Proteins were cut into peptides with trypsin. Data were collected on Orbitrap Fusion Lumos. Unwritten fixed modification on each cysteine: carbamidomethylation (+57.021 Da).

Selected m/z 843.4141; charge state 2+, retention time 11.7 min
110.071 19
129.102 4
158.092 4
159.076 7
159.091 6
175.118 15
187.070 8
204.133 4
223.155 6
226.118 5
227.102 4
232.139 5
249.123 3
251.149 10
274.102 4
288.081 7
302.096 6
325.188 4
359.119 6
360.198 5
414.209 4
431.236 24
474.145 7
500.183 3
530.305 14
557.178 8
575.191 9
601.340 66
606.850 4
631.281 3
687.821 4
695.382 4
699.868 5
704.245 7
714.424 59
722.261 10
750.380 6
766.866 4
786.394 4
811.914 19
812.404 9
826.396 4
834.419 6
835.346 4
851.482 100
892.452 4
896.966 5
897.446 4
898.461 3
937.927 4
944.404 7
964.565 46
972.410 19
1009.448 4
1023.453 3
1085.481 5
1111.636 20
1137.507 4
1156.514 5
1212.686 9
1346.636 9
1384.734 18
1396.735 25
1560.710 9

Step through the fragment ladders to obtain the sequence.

Charge 2+ and m/z 843.4141 put the neutral mass of the precursor at 1684.814 Da.

y ladder as read from the C-terminus, with water plus a proton (19.018) as the base:
y1 175.118: +156.100 = R
y2 232.139: +57.021 = G
y3 360.198: +128.059 = Q
y4 431.236: +71.038 = A
y5 530.305: +99.069 = V
y6 601.340: +71.035 = A
y7 714.424: +113.084 = L/I
y8 851.482: +137.058 = H
y9 964.565: +113.083 = L/I
y10 1111.636: +147.071 = F
y11 1212.686: +101.050 = T
y13 1384.734: +172.048 = tentatively D + G, order unknown
Last y -> MH+ (whole peptide): 301.09 = tentatively D + W, order unknown

The b-ion series, read from the N-terminus, with a start of 1.007 (one proton):
b? 187.070: +186.063 = tentatively W, or A + D, or E + G, order unknown
b? 302.096: +115.026 = D
b? 359.119: +57.023 = G
b? 474.145: +115.026 = D
b? 575.191: +101.046 = T
b? 722.261: +147.070 = F
b? 835.346: +113.085 = L/I
b? 972.410: +137.064 = H
b? 1085.481: +113.071 = L/I
b? 1156.514: +71.033 = A

These singly charged ions give only part of the sequence: <186.063>DGDTFLHLAVAQGR. Read L as L or I.

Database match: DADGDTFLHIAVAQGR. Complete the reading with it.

186.063: DA, 186.064 by calculation
Its calculated mass is 1684.817 Da, and the precursor gives 1684.814.

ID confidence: confident
Ion assignments: 110.071 [imm H], 158.092 [y1-NH3], 159.076 [a2], 175.118 [y1], 187.070 [b2], 223.155 [int LH-CO], 232.139 [y2], 249.123 [int TF], 251.149 [int LH], 274.102 [a3], 288.081 [int DGD], 302.096 [b3], 359.119 [b4], 360.198 [y3], 414.209 [y4-NH3], 431.236 [y4], 474.145 [b5], 530.305 [y5], 557.178 [b6-H2O], 575.191 [b6], 601.340 [y6], 606.850 [y11 2+], 704.245 [b7-H2O], 714.424 [y7], 722.261 [b7], 750.380 [y14 2+], 834.419 [p-H2O 2+], 835.346 [b8], 851.482 [y8], 944.404 [a9], 964.565 [y9], 972.410 [b9], 1085.481 [b10], 1111.636 [y10], 1156.514 [b11], 1212.686 [y11], 1384.734 [y13]